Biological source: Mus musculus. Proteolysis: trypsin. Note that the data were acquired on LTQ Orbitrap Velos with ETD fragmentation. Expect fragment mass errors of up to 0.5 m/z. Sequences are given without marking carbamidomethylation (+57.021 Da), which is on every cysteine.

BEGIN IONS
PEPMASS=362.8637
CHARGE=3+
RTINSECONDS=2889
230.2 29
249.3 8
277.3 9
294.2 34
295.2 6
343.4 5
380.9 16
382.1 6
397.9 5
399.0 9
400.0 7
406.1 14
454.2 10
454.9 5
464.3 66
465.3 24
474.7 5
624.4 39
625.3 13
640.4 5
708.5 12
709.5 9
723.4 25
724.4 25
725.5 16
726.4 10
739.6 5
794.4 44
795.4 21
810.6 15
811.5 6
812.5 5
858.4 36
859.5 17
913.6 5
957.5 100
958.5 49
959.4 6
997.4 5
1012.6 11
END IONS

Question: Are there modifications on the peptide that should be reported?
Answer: Negative.

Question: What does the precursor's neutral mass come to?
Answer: Neutral mass = 3 × (m/z − 1.00728) = 1085.569 Da.

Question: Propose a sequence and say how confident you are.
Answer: YIAVCHPVK - 99%

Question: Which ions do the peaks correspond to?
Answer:
- z2, 230.2
- c2, 294.2
- z8++, 454.2
- c4 or z4, 464.3
- c5 or z5, 624.4
- z6, 723.4
- z7, 794.4
- c7, 858.4
- c8, 957.5